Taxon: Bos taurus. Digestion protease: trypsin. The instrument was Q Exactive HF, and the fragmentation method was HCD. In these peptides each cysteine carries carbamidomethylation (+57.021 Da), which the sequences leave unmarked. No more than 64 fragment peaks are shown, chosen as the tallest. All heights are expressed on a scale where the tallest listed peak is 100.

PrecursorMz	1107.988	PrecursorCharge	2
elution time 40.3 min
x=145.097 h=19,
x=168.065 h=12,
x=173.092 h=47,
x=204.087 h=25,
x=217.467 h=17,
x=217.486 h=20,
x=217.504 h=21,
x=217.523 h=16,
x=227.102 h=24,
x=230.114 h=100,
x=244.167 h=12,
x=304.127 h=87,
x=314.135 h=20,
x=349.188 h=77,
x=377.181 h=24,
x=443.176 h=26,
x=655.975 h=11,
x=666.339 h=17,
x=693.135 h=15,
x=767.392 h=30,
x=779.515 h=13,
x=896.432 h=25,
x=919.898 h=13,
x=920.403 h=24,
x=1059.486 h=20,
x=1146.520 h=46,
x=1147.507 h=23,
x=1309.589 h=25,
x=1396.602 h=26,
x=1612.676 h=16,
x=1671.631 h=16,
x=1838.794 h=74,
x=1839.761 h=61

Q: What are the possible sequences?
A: TAGFPESESYSYETSTTTTR
Certainty: 0.99

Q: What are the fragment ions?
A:
mz,ion
666.339,y6
767.392,y7
896.432,y8
1059.486,y9
1146.520,y10
1309.589,y11
1396.602,y12
1612.676,y14
919.898,y16++
173.092,b2
230.114,b3
377.181,b4
1838.794,b17
145.097,a2
349.188,a4
227.102,internal PE
314.135,internal PES
443.176,internal PESE
920.403,y16++ iso1

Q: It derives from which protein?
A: Microtubule associated protein 1B (MAP1B, A0A3Q1MTY6), residues 2009 to 2028.

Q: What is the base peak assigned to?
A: m/z 230.114 is b3: the first 3 residues (TAG), charge 1+.

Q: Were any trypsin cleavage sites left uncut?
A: It has none.

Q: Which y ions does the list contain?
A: y6, y7, y8, y9, y10, y11, y12, y14 and y16.